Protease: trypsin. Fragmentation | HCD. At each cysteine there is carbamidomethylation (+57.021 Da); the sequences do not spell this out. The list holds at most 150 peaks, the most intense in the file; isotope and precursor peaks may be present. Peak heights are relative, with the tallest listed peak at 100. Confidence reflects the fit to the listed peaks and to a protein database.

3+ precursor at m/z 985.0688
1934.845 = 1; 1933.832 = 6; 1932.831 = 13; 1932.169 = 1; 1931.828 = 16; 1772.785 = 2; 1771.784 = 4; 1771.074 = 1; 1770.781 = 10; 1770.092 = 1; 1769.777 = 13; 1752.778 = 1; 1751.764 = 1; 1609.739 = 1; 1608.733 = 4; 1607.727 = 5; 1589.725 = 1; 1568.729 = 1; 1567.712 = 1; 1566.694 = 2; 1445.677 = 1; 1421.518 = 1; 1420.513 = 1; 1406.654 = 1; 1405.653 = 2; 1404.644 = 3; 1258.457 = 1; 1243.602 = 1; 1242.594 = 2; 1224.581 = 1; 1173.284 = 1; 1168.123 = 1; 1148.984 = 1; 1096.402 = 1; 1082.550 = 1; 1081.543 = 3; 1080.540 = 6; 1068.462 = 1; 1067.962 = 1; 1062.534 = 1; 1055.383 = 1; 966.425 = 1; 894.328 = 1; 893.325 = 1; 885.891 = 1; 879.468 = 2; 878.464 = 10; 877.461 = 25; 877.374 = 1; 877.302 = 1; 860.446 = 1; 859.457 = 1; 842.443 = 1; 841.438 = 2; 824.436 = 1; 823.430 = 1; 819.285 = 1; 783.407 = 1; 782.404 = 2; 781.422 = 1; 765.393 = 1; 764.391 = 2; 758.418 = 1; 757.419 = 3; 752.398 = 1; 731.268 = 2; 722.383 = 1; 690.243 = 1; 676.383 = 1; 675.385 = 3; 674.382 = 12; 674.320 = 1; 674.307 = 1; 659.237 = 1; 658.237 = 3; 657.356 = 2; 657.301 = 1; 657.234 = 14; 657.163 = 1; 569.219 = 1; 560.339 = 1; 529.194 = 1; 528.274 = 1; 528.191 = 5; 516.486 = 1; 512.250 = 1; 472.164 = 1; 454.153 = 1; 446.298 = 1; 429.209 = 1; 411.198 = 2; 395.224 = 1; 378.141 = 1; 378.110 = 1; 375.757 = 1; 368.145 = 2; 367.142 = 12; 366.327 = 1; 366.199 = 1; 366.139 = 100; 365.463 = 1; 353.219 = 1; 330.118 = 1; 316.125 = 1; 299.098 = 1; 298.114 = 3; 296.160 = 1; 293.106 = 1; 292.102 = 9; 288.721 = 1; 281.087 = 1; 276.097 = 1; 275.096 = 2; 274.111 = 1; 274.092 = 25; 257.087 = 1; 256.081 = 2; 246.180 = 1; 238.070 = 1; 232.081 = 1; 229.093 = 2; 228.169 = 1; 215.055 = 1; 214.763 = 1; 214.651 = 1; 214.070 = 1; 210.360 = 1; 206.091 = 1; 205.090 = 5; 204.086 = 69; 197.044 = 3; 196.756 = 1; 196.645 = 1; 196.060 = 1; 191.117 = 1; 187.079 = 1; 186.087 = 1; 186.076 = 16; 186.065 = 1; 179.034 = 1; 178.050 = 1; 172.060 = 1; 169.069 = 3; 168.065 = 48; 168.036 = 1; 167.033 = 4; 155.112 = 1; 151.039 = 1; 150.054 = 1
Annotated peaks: 229.093 b3 +GGN, 429.209 b5 +LS, 228.169 y2-H2O, 411.198 b5-H2O, 168.065 HexNAc-2H2O, 186.076 HexNAc-H2O, 204.086 HexNAc, 274.092 NeuAc-H2O, 292.102 NeuAc, 366.139 HexHexNAc, 528.191 Hex2HexNAc, 657.234 HexHexNAcNeuAc, 674.382 Y0, 877.461 Y1, 1080.540 Y2, 1242.594 Y3, 1404.644 Y4, 1566.694 Y5, 169.069 HexNAc-2H2O 13C, 187.079 HexNAc-H2O 13C, 205.090 HexNAc 13C, 206.091 HexNAc 13C2, 275.096 NeuAc-H2O 13C, 276.097 NeuAc-H2O 13C2, 293.106 NeuAc 13C, 367.142 HexHexNAc 13C, 368.145 HexHexNAc 13C2, 529.194 Hex2HexNAc 13C, 658.237 HexHexNAcNeuAc 13C, 659.237 HexHexNAcNeuAc 13C2, 675.385 Y0 13C, 676.383 Y0 13C2, 878.464 Y1 13C, 879.468 Y1 13C2, 1081.543 Y2 13C, 1082.550 Y2 13C2, 1243.602 Y3 13C, 1405.653 Y4 13C, 1406.654 Y4 13C2
Rank 1: GGN[Glycan:HexNAc5Hex6NeuAc1]LSVK [0.90]
Molecular formula: C115H193N15O73; Theoretical neutral mass: 2952.1851 Da; Bond coverage: 2 of 6